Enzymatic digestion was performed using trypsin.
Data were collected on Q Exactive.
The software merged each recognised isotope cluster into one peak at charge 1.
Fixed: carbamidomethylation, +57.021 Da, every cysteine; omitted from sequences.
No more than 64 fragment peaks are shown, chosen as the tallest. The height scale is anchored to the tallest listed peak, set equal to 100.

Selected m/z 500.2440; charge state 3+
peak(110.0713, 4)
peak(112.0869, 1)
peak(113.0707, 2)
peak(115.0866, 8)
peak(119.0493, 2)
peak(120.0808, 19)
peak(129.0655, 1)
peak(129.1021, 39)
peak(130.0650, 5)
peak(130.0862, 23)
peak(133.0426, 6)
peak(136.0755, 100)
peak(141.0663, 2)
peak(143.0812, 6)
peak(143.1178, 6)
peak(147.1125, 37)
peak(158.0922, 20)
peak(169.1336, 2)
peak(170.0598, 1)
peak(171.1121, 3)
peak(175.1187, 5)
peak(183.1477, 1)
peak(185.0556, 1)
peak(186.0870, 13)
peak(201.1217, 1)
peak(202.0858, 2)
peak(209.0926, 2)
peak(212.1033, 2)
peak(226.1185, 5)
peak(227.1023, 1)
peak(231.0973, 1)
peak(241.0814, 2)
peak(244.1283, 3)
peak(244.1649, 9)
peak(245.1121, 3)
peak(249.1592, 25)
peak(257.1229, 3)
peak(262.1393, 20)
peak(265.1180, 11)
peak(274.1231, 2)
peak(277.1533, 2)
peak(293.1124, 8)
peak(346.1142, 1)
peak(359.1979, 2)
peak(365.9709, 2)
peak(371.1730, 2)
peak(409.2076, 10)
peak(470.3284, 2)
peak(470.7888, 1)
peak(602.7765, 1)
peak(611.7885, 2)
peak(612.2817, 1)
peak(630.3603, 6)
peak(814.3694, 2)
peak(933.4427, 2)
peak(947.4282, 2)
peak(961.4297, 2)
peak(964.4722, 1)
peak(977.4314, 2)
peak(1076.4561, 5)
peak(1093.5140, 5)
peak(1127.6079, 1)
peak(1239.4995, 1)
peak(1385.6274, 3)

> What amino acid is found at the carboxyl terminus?
K (lysine).

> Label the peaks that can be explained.
147.1125 y(1) +K | 262.1393 y(2) +D | 409.2076 y(3) +F | 964.4722 y(8) | 1093.5140 y(9) +E | 611.7885 y(10)^2 +E | 1385.6274 y(11) +Y | 277.1533 b(2) +IY | 129.1021 y(1)-H2O | 130.0862 y(1)-NH3 | 244.1283 y(2)-H2O | 245.1121 y(2)-NH3 | 602.7765 y(10)-H2O^2 | 249.1592 a(2) | 143.1178 AV-CO internal | 171.1121 AV internal | 265.1180 YE-CO internal | 293.1124 YE internal | 112.0869 R-NH3 immonium | 120.0808 F immonium | 136.0755 Y immonium

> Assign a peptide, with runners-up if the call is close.
IYEENDRAVFDK
Probability: 99%
Not ruled out: none